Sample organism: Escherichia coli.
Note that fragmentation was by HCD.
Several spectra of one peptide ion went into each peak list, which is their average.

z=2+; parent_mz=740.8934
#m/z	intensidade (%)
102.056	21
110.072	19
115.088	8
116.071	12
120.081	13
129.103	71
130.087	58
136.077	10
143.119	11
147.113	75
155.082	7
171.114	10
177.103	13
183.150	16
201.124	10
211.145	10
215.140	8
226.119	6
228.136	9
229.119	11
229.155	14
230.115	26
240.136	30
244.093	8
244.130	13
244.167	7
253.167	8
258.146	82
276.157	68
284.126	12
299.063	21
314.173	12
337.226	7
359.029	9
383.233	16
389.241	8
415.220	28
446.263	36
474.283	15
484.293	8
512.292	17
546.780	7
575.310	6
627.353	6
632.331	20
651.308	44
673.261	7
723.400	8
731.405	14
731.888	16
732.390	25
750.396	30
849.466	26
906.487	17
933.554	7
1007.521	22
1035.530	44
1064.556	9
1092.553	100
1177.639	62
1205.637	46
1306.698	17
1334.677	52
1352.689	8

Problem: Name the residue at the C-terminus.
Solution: K, that is, lysine.

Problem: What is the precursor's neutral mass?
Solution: Take the m/z, subtract 1.00728, multiply what remains by 2, and you get 1479.772 Da.

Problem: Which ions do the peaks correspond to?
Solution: y1 +K at 147.11, y2 +E at 276.16, y3 +I at 389.24, y4 +G at 446.26, y5 +E at 575.31, y6 +G at 632.33, b4 at 474.28, b6 +FE at 750.40, b7 +V at 849.47, b8 +G at 906.49, b9 +E at 1035.53, b10 +G at 1092.55, b10^2 at 546.78, b11 +I at 1205.64, b12 +E at 1334.68, y1-H2O at 129.10, y1-NH3 at 130.09, y2-H2O at 258.15, a2 at 177.10, a10 at 1064.56, a11 at 1177.64, a12 at 1306.70, precursor-H2O^2 at 731.89, precursor-NH3^2 at 732.39, int. GI-CO at 143.12, int. GI at 171.11, int. EV-CO at 201.12, int. EV at 229.12, int. GEG at 244.09, E immonium at 102.06, F immonium at 120.08

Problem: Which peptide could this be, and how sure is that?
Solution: GFIRFEVGEGIEK (0.99)

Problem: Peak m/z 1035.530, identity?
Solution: Peak m/z 1035.530 -> b9: the first 9 residues (GFIRFEVGE), charge 1+.

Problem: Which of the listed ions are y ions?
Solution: y1, y2, y3, y4, y5 and y6.

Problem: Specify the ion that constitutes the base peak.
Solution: That peak, m/z 1092.553, is b10: the first 10 residues (GFIRFEVGEG), charge 1+.

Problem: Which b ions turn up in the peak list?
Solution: b4, b6, b7, b8, b9, b10, b11 and b12.